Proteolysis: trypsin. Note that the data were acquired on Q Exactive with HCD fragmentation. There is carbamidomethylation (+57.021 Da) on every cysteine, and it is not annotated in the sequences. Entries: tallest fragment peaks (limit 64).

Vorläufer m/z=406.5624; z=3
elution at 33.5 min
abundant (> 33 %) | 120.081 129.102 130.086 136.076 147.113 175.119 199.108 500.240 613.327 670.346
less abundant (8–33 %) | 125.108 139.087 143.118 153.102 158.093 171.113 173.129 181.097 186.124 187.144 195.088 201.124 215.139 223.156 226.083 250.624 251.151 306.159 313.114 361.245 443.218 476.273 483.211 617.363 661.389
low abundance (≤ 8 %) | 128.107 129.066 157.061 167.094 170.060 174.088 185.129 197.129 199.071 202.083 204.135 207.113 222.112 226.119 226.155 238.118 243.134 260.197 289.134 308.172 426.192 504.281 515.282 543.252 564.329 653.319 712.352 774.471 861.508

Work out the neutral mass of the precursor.
First m/z − 1.00728, then × 3: 1216.665 Da.

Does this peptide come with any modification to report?
No modification to report.

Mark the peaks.
147.113 y1; 260.197 y2; 361.245 y3; 476.273 y4; 661.389 y6; 774.471 y7; 861.508 y8; 243.134 b2; 129.102 y1-H2O; 130.086 y1-NH3; 215.139 a2

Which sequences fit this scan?
LENSLGKDTLK (prob. 0.99)

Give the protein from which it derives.
Uncharacterized protein (TDE_0126, Q73RG2), residues 258 to 268.

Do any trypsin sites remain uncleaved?
1 left uncut: after K7.

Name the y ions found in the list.
y1, y2, y3, y4, y6, y7 and y8.